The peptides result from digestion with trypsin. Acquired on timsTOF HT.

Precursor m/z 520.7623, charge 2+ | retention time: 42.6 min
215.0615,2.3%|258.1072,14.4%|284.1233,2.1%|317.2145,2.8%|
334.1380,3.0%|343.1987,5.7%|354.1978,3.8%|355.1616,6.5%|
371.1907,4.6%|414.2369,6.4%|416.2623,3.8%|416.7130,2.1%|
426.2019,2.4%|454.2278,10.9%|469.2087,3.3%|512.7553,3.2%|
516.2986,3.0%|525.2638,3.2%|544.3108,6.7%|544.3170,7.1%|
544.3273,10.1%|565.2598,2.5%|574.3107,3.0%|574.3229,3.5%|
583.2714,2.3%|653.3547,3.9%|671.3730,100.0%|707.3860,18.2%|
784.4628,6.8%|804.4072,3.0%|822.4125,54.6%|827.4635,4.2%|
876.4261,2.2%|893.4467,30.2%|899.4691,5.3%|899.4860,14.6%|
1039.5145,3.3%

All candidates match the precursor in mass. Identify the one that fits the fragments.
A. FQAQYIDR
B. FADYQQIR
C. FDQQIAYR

Option: B; peptide: FADYQQIR.

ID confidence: 99%
What each peak is: 416.2623 y3, 544.3170 y4, 707.3860 y5, 354.1978 y5^2, 822.4125 y6, 893.4467 y7, 334.1380 b3, 804.4072 y6-H2O, 876.4261 y7-NH3